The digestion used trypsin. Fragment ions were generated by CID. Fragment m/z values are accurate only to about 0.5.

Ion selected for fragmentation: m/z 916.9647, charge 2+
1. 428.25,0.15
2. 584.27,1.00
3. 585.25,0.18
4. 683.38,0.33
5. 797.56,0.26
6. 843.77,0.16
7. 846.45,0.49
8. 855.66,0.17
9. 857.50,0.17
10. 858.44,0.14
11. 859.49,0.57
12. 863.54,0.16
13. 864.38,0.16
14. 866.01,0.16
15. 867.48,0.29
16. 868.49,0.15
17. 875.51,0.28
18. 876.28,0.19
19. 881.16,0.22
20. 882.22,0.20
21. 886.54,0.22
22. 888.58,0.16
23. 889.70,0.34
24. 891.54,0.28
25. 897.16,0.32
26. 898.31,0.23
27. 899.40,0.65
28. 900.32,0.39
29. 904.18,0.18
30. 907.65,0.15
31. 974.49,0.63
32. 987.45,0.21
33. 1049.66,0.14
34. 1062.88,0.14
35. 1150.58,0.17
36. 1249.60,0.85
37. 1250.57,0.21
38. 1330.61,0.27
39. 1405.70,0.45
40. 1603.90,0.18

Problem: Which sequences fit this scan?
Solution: AGQFVDQLGAYVRPTPN (confidence 99%)

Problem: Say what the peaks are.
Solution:
m/z 428.25: y(4)
m/z 584.27: y(5)
m/z 585.25: y(5) iso1
m/z 683.38: y(6)
m/z 846.45: y(7)
m/z 859.49: b(8)
m/z 899.40: b(9)-17
m/z 900.32: b(9)-17 iso1
m/z 974.49: y(9)
m/z 987.45: b(10)
m/z 1150.58: b(11)
m/z 1249.60: b(12)
m/z 1250.57: b(12) iso1
m/z 1330.61: y(12)
m/z 1405.70: b(13)
m/z 1603.90: b(15)

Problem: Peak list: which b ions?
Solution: b8, b10, b11, b12, b13 and b15.

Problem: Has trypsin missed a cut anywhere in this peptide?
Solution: None were missed.

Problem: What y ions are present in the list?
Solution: y4, y5, y6, y7, y9 and y12.